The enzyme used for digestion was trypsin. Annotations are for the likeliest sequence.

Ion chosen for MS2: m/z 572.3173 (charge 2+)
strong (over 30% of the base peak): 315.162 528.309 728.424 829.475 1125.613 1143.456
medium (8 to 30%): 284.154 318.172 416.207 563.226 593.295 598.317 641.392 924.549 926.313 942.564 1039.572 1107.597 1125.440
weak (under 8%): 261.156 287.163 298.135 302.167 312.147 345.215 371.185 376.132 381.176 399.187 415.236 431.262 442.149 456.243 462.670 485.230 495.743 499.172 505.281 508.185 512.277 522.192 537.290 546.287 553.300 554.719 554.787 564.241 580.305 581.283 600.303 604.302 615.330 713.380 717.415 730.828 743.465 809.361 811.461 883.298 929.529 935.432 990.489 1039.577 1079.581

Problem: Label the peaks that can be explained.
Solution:
m/z 261.156: y3 +GGK
m/z 318.172: y4 +G
m/z 431.262: y5 +I
m/z 528.309: y6 +P
m/z 641.392: y7 +L
m/z 728.424: y8 +S
m/z 829.475: y9 +T
m/z 415.236: y9 2+
m/z 942.564: y10 +L
m/z 315.162: b3 +NSL
m/z 416.207: b4 +T
m/z 713.380: b7 +SLP
m/z 811.461: y9-H2O
m/z 924.549: y10-H2O
m/z 298.135: b3-NH3
m/z 399.187: b4-NH3
m/z 485.230: b5-H2O
m/z 598.317: b6-H2O
m/z 302.167: int. SLT

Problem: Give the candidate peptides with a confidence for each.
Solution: NSLTSLPIGGGK
P(correct): 99%
Competing matches: n/a

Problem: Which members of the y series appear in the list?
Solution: y3, y4, y5, y6, y7, y8, y9 and y10.